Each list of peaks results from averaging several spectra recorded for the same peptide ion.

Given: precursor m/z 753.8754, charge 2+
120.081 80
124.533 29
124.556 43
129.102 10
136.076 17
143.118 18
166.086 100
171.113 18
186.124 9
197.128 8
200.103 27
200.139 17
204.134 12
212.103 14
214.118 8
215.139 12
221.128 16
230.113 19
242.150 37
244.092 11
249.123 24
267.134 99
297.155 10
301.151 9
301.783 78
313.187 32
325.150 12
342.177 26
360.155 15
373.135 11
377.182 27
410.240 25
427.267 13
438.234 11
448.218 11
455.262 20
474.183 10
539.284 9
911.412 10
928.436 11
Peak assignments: 166.086 y1+ | 267.134 y2+ | 120.081 F immonium | 313.187 int LAQ | 377.182 y3-H2O+ | 200.103 int AQ | 342.177 b4+ | 249.123 y2-H2O+ | 455.262 b5+ | 230.113 int QT | 171.113 int GL | 143.118 int GL-CO | 200.139 a3+ | 212.103 int QT-H2O | 427.267 a5+ | 215.139 int LT | 325.150 b4-NH3+ | 928.436 b9+ | 438.234 b5-NH3+ | 448.218 y4-H2O+ | 373.135 int NEE | 244.092 int NE | 474.183 int TNEE | 911.412 b9-NH3+ | 301.151 int AQT | 539.284 b6-NH3+ | 197.128 int LT-H2O
Suggested sequence: GGLNLTNEELAQTF
Probability correct: 90%
Competing matches: -
Modified residues: none
Formula: C65H103N17O24
Backbone bonds with an ion: 5 of 13
Taxon: Escherichia coli

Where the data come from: The sample comes from Escherichia coli. Precursors were fragmented using HCD.